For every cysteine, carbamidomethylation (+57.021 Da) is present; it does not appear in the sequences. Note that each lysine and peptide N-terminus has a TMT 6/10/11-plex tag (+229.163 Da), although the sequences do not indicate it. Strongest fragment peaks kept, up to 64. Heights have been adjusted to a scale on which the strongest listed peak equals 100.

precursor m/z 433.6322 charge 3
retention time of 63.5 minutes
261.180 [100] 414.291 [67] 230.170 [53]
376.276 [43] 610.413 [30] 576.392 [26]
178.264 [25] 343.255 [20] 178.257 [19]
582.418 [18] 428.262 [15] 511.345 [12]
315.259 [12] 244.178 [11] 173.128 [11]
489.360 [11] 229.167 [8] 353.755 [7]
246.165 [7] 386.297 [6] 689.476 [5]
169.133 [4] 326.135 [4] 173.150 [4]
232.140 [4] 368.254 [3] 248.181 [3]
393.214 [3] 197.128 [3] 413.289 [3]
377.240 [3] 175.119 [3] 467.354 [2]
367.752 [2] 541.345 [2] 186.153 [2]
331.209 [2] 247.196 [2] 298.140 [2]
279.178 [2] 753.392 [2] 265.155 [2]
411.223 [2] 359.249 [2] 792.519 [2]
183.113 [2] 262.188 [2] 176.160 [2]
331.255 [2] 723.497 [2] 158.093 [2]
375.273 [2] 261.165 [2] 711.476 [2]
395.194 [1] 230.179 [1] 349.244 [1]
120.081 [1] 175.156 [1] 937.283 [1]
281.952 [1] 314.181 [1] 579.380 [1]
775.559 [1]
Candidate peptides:
1. LAPVLSIK | near certain, 99%
PTMs: only the fixed ones
Theoretical neutral mass: 1297.8739 Da
Precursor mass error: +0.7 ppm
Share of listed intensity explained: 51%
Measured neutral mass: 1297.875 Da
Residues whose order the peaks leave open: none
Labelled peaks:
y1: 376.28
y2: 489.36
y3: 576.39
y4: 689.48
b1: 343.26
b2: 414.29
b3: 511.35
b4: 610.41
b5: 723.50
y1-NH3: 359.25
b6-H2O: 792.52
a1: 315.26
a2: 386.30
a4: 582.42
cleaved tag: 230.17

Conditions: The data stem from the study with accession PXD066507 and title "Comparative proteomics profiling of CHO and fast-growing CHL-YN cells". The analysed material came from Cricetulus griseus. Recorded for this sample: tmt channels: CHO-K1-IgG cells, CHL-YN-IgG cells, lung tissue (triplicates); fraction: 23. Digested with trypsin. Spectra from Orbitrap Fusion Lumos, fragmentation method HCD.